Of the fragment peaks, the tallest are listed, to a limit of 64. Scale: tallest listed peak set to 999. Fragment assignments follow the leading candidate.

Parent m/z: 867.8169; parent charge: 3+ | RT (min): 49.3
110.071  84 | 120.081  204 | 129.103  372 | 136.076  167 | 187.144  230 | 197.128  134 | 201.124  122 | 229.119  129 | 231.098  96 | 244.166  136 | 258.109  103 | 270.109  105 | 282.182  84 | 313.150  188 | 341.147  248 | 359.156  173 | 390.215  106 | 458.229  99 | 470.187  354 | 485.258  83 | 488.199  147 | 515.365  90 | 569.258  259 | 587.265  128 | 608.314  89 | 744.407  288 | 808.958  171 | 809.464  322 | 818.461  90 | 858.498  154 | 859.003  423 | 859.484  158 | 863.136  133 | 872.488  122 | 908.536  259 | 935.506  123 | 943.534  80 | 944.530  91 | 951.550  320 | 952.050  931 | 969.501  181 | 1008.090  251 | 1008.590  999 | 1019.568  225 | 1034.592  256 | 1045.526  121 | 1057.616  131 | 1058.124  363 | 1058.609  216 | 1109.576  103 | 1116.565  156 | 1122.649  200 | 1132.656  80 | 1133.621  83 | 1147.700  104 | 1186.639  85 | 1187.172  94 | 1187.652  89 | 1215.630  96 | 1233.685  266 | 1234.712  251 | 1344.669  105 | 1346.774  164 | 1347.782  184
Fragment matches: 390.215: y3 | 744.407: y6 | 872.488: y7 | 1019.568: y8 | 1132.656: y9 | 1233.685: y10 | 1346.774: y11 | 808.958: y14(2+) | 858.498: y15(2+) | 951.550: y17(2+) | 1008.090: y18(2+) | 1057.616: y19(2+) | 231.098: b2 | 359.156: b4 | 488.199: b5 | 587.265: b6 | 129.103: y1-H2O | 270.109: b3-H2O | 341.147: b4-H2O | 470.187: b5-H2O | 569.258: b6-H2O | 258.109: internal GAE | 120.081: imm F | 809.464: y14(2+)+i | 1347.782: y11+i
Rank 1: ETGAEVISVVGNVITIFKPKEGWK
Posterior probability: 99%
Modifications: none
Molecular formula: C120H193N29O35
Monoisotopic mass: 2600.4214 Da
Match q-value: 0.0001
Precursor neutral mass: 2600.429 Da
Residues the ladder does not order: E1-T2, G3-A4, S8-V9, G11-V13, P19-E21, G22-K24

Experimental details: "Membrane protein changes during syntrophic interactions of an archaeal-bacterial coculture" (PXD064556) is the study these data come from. Species listed for the study: Nitratidesulfovibrio vulgaris str. Hildenborough and Methanococcus maripaludis S2. Digestion: trypsin. Spectra were acquired by HCD fragmentation; the instrument was Orbitrap Exploris 480.